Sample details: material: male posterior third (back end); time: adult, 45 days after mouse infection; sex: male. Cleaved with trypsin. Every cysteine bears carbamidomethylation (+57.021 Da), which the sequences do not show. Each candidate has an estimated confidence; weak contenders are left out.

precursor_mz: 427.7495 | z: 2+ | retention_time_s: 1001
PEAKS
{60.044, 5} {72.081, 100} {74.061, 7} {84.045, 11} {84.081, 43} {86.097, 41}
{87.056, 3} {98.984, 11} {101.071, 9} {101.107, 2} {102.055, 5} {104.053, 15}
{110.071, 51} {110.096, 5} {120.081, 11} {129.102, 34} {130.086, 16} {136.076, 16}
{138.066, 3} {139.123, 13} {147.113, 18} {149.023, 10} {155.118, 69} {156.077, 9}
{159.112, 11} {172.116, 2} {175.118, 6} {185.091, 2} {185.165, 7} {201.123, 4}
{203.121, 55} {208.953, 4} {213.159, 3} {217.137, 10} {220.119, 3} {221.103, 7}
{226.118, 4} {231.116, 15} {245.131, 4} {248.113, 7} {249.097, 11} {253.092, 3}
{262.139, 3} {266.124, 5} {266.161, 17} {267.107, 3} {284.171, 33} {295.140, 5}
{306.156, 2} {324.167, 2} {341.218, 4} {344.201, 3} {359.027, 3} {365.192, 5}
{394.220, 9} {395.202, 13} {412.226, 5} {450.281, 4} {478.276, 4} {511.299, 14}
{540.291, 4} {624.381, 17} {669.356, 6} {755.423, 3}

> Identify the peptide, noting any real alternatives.
1) VMLVQHK: 99%

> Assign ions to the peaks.
72.081 is immonium V; 84.045 is immonium Q-17; 84.081 is immonium K-17; 86.097 is immonium L/I; 101.071 is immonium Q; 101.107 is immonium K; 104.053 is immonium M; 110.071 is immonium H; 129.102 is y1-18; 130.086 is y1-17; 147.113 is y1; 185.165 is LV-28 internal; 203.121 is a2; 213.159 is LV internal; 217.137 is ML-28 internal; 231.116 is b2; 245.131 is ML internal; 266.124 is QH internal; 266.161 is y2-18; 284.171 is y2; 341.218 is LVQ internal; 344.201 is b3; 365.192 is VQH internal; 394.220 is y3-18; 395.202 is y3-17; 412.226 is y3; 478.276 is LVQH internal; 511.299 is y4; 624.381 is y5; 755.423 is y6

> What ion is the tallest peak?
The peak at m/z 72.081 is immonium V: the immonium ion of valine.

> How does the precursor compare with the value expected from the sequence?
Taking 427.7495 as the calculated m/z, the error equals +0.1 ppm.

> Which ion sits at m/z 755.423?
Ion: y6. m/z: 755.423. Corresponds to the last 6 residues (MLVQHK), charge 1+.